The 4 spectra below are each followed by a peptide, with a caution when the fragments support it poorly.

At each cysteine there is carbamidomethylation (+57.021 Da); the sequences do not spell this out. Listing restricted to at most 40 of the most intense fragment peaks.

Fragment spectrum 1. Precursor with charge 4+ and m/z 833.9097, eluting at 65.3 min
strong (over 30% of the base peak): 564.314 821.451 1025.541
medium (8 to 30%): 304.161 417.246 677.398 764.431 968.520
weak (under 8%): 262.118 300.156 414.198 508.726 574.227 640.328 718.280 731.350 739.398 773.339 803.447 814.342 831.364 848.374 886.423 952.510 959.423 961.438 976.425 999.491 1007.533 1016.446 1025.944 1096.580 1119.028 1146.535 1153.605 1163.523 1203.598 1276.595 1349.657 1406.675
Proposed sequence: LADNCSGLQGFLIFHSFGGGTGAGFGSLFLER
Reliability: 0.99
Alternatives: none
Molecular formula: C151H222N40O44S
Precursor error: +0.4 ppm
Order not fixed by the main ion series: L1-D3, S6-G7, I13-T21, E31-R32
Peaks accounted for: 262.118 internal FGG, 300.156 b3, 304.161 y2, 414.198 b4, 417.246 y3, 564.314 y4, 574.227 b5, 677.398 y5, 718.280 b7, 764.431 y6, 803.447 y7-H2O, 814.342 b8-NH3, 821.451 y7, 831.364 b8, 959.423 b9, 968.520 y8, 1007.533 y9-H2O, 1016.446 b10, 1025.541 y9, 1096.580 y10, 1119.028 b22²⁺, 1153.605 y11, 1163.523 b11, 1276.595 b12

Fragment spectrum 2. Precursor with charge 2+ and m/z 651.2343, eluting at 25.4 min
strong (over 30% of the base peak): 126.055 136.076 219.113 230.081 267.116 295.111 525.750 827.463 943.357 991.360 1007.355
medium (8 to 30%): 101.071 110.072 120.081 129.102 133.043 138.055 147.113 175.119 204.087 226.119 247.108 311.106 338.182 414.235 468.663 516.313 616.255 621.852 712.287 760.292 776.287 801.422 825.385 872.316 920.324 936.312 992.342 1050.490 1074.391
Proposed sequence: YMACCMM[Oxidation]YR
Reliability: 0.50
Alternatives: YMACCM[Oxidation]MYR, 0.45
The site of the modification is ambiguous.
Peaks accounted for (best match): 133.043 imm. C(cam), 136.076 imm. Y, 175.119 y1, 267.116 a2, 295.111 b2, 338.182 y2, 468.663 y6²⁺, 616.255 y4, 712.287 y5-CH4SO, 776.287 y5, 872.316 y6-CH4SO, 936.312 y6, 943.357 y7-CH4SO, 1007.355 y7, 1074.391 y8-CH4SO

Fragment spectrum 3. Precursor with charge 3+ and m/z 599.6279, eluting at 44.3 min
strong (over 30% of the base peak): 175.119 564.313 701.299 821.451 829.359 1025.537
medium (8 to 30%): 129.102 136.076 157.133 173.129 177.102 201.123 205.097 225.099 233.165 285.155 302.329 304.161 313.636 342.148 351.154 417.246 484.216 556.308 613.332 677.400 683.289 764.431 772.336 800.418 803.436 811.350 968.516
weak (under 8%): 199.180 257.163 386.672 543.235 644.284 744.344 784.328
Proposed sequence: HSFGGGTGAGFGSLFLER
Reliability: 0.99
Alternatives: none
Molecular formula: C81H117N23O24
Precursor error: -1.3 ppm
Order not fixed by the main ion series: H1-S2, F3-G6
Peaks accounted for: 173.129 internal SL-CO, 175.119 y1, 177.102 internal FG-CO, 201.123 internal SL, 205.097 internal FG, 225.099 b2, 304.161 y2, 313.636 b7-H2O²⁺, 342.148 b8-H2O²⁺, 351.154 b8²⁺, 386.672 b9²⁺, 417.246 y3, 543.235 b6, 564.313 y4, 644.284 b7, 677.400 y5, 683.289 b8-H2O, 701.299 b8, 744.344 a9, 764.431 y6, 772.336 b9, 803.436 y7-H2O, 811.350 b10-H2O, 821.451 y7, 829.359 b10, 968.516 y8, 1025.537 y9

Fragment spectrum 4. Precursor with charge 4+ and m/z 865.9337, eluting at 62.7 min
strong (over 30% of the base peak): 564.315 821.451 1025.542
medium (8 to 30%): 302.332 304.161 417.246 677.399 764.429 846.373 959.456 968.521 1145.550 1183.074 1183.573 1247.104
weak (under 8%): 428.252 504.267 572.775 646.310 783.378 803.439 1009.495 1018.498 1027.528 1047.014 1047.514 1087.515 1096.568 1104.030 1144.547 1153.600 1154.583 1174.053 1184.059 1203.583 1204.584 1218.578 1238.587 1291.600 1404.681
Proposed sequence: KLADNCSGLQGFLIFHSFGGGTGAGFGSLFLER
Reliability: 0.99
Alternatives: none
Molecular formula: C157H234N42O45S
Precursor error: +0.7 ppm
Order not fixed by the main ion series: K1-D4, N5-G8, I14-F18, E32-R33
Peaks accounted for: 304.161 y2, 417.246 y3, 428.252 b4, 504.267 y9-H2O²⁺, 564.315 y4, 572.775 b11²⁺, 646.310 b12²⁺, 677.399 y5, 764.429 y6, 803.439 y7-H2O, 821.451 y7, 846.373 b8, 959.456 b9, 968.521 y8, 1009.495 b18-H2O²⁺, 1018.498 b18²⁺, 1025.542 y9, 1047.014 b19²⁺, 1047.514 b19²⁺ isotope, 1087.515 b10, 1096.568 y10, 1104.030 b21²⁺, 1144.547 b11, 1145.550 b22-H2O²⁺, 1153.600 y11, 1154.583 b22²⁺, 1174.053 b23-H2O²⁺, 1183.074 b23²⁺, 1183.573 b23²⁺ isotope, 1218.578 b24²⁺, 1238.587 b25-NH3²⁺, 1247.104 b25²⁺, 1291.600 b12, 1404.681 b13

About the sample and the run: Organism of origin: Giardia duodenalis assemblage B. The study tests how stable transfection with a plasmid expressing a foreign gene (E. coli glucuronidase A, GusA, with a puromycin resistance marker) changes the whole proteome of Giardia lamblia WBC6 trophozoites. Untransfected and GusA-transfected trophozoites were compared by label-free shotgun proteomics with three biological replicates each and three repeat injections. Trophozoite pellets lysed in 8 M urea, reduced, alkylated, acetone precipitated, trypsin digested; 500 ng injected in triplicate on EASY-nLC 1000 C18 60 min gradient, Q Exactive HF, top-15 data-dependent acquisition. Recorded for this sample: strain: WBC6; material: trophozoites; genotype: wild type (untransfected); medium: modified TYI-S-33. Digestion of the proteins employed trypsin. Recorded with HCD fragmentation (instrument: Q Exactive HF).